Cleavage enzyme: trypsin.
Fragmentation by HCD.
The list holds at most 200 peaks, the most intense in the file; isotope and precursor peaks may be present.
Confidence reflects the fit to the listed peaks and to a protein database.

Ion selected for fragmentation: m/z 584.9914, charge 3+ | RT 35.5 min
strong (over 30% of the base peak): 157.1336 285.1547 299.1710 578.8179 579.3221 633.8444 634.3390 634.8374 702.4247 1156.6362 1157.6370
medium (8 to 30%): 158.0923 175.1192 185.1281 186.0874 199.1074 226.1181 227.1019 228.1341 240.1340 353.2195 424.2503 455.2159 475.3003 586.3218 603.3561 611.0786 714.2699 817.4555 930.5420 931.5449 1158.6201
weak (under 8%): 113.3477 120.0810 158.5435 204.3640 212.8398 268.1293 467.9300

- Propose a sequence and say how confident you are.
  ALNAVQPQ(deam)LDVQATKR [99%]

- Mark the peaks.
  a2	157.1336
y1-NH3	158.0923
y1	175.1192
b2	185.1281
internal NA	186.0874
internal PQ(deam)-CO	199.1074
internal QP	226.1181
internal PQ(deam)	227.1019
internal LN	228.1341
internal NAV	285.1547
b3	299.1710
internal PQ(deam)LD	455.2159
y4	475.3003
y10 2+	578.8179
y10 2+ isotope	579.3221
y5	603.3561
y11-H2O 2+	633.8444
y11-NH3 2+	634.3390
y11-NH3 2+ isotope	634.8374
y6	702.4247
y7	817.4555
y8	930.5420
y8 isotope	931.5449
y10	1156.6362
y10 isotope	1157.6370

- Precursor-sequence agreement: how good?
  The computed m/z is 584.9916; the error is therefore -0.4 ppm.